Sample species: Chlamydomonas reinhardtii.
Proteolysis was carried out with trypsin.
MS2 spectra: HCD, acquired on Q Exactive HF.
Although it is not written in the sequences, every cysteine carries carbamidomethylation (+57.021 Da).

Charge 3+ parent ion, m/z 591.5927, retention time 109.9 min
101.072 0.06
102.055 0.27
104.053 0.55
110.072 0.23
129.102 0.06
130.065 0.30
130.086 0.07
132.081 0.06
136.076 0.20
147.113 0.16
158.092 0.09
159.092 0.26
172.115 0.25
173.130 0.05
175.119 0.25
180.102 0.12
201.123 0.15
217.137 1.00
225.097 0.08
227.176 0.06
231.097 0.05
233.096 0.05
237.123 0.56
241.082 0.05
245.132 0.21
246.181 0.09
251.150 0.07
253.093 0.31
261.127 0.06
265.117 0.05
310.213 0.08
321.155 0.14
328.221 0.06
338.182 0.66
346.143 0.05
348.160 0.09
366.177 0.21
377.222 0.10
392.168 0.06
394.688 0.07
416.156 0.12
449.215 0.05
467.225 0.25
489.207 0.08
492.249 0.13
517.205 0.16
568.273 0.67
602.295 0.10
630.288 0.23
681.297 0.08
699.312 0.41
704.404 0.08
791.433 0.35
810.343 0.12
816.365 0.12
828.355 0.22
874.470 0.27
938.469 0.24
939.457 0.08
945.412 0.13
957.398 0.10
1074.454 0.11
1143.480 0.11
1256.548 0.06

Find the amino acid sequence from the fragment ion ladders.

Precursor at m/z 591.5927 and 3+, hence neutral mass 1771.756 Da.

y ions in order from the C-terminus, measured from water plus a proton (19.018):
y1 175.119: +156.101 = R
y2 338.182: +163.063 = Y
y3 467.225: +129.043 = E
y4 568.273: +101.048 = T
y5 699.312: +131.039 = M
y6 828.355: +129.043 = E
y7 957.398: +129.043 = E
y8 1143.480: +186.082 = W
Beyond the last y ion, up to the whole peptide (MH+): 629.28 = a stretch that the mass alone does not identify

The b-ion series, read from the N-terminus, with a start of 1.007 (one proton):
b2 265.117: +264.110 = possibly T + Y
b4 517.205: +252.088 = possibly D + H
b5 630.288: +113.083 = L/I
b6 816.365: +186.077 = W
b7 945.412: +129.047 = E
b8 1074.454: +129.042 = E

Partial sequence: [gap 264.110][gap 252.088]LWEEMTEYR. Each L may be isoleucine.

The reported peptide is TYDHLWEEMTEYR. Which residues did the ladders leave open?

The gap of 264.110 is TY, calculated 264.111.
The gap of 252.088 is DH, calculated 252.086.
Total: 1771.751 Da calculated, 1771.756 Da from the precursor.

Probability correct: 99%
Labelled peaks: {"y1": 175.119, "y2": 338.182, "y3": 467.225, "y4": 568.273, "y5": 699.312, "y6": 828.355, "y7": 957.398, "y8": 1143.480, "b2": 265.117, "b4": 517.205, "b5": 630.288, "b6": 816.365, "b7": 945.412, "b8": 1074.454, "y1-NH3": 158.092, "y2-NH3": 321.155, "y3-H2O": 449.215, "y5-H2O": 681.297, "y6-H2O": 810.343, "a2": 237.123, "a4": 489.207, "a5": 602.295, "DH-CO internal": 225.097, "TE internal": 231.097, "MT internal": 233.096, "HL internal": 251.150, "DH internal": 253.093, "DHL internal": 366.177, "YDH internal": 416.156, "Imm-E": 102.055, "Imm-M": 104.053, "Imm-H": 110.072, "Imm-Y": 136.076, "Imm-W": 159.092}
Likely also present: MLM(+15.99)SIVDMVK (2+, m/z 591.80): y1 147.113, b2 245.132, y2 246.181, y3 377.222, b3 392.168, y4 492.249, y6 704.404, y7 791.433, y8 938.469